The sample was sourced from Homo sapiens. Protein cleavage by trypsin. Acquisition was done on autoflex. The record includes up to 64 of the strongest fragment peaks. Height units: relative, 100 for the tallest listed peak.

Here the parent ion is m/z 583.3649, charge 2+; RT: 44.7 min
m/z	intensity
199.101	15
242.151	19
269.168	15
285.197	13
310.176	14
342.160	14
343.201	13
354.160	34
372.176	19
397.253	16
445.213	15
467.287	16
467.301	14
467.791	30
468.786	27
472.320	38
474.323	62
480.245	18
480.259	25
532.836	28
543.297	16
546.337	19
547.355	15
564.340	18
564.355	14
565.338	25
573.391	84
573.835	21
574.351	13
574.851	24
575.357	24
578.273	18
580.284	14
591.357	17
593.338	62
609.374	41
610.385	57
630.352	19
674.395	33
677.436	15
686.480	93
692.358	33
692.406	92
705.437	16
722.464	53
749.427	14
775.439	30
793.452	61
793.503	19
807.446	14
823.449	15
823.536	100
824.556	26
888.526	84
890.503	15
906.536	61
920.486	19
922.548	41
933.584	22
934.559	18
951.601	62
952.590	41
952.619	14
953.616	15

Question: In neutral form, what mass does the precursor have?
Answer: 1164.715 Da, found by subtracting 1.00728 from the m/z and multiplying the difference by 2.

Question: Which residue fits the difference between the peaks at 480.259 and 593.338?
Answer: The spacing comes out at 113.079. That corresponds to leucine or isoleucine (L/I), residue mass 113.084.

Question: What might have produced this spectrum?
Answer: TLQHIVTLLK
Confidence in the match: 0.99

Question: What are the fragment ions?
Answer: y7 (823.536); y6 (686.480); b6 (692.406); b8-H2O (888.526); y5 (573.391); b5 (593.338); y4 (474.323); y8 (951.601); b7 (793.452); b8 (906.536); b6-H2O (674.395); y8-NH3²⁺ (467.791); b7-H2O (775.439); y9²⁺ (532.836); b4 (480.259); precursor-NH3²⁺ 13C (575.357); precursor-NH3²⁺ (574.851); y8-H2O (933.584); LQ internal (242.151); y8-NH3 (934.559); y8-H2O²⁺ (467.301); b3 (343.201)
Probably co-isolated: EIEAIHAILR, 2+, precursor 582.83. Ions: b3 (372.176); y4 (472.320); y6 (722.464); y7 (793.503); y8 (922.548)